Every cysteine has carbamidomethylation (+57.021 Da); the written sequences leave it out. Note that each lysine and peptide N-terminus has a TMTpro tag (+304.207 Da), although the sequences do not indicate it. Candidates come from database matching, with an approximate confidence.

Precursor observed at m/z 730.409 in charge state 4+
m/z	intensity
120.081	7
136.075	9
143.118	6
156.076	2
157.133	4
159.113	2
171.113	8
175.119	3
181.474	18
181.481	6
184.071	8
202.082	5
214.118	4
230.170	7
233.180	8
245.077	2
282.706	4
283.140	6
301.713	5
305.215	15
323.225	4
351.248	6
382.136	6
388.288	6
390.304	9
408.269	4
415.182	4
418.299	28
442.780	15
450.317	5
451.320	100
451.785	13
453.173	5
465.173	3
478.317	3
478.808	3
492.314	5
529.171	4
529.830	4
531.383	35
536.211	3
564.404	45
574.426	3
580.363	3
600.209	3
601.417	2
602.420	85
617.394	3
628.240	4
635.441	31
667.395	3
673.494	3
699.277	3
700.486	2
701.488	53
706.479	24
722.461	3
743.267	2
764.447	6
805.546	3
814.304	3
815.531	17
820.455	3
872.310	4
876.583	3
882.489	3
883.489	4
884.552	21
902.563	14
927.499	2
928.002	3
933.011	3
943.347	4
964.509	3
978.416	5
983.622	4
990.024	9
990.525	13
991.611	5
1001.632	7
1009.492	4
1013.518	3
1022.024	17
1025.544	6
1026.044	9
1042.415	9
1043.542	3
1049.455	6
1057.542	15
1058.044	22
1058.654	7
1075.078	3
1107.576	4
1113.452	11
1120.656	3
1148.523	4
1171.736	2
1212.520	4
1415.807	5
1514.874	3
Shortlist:
* ILAVNSVGLEDVM[Oxidation]HEDAVAALK (0.99)
Formula: C116[13C]14H218N28[15N]4O40S
Calculated monoisotopic mass: 2917.6080 Da
Matched intensity: 68%
Bond coverage: 19 of 21
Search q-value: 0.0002
Observed mass: 2917.607 Da
Assignments: y1 = 451.320, y2 = 564.404, y2(2+) = 282.706, y3 = 635.441, y4 = 706.479, y5 = 805.546, y6 = 876.583, y7 = 991.611, y8 = 1120.656, b1 = 418.299, b2 = 531.383, b3 = 602.420, b4 = 701.488, b5 = 815.531, b6 = 902.563, b7 = 1001.632, b8 = 1058.654, b9 = 1171.736, b11 = 1415.807, b12 = 1514.874, b15(2+) = 964.509, b16(2+) = 1022.024, b17(2+) = 1057.542, y17-18(2+) = 1043.542, b6-18 = 884.552, b7-18 = 983.622, b16-17(2+) = 1013.518, a1 = 390.304, a3 = 574.426, a4 = 673.494, AV-28 internal = 143.118, AV internal = 171.113, NS-18 internal = 184.071, NS internal = 202.082, VN internal = 214.118, ED internal = 245.077, HED internal = 382.136, GLED internal = 415.182, HEDA internal = 453.173, M[Oxidation]HED internal = 529.171, intact tag = 305.215, b17(2+) M+1 = 1058.044

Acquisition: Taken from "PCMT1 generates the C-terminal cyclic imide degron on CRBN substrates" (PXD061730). Species listed for the study: Homo sapiens and Mus musculus. Experimental condition: run type: fraction series; material: hippocampus; tmt channels: wild type and Crbn knockout mice (4 each); fraction: 10. Proteins were digested with trypsin. Fragmentation by HCD; spectra measured on Orbitrap Eclipse.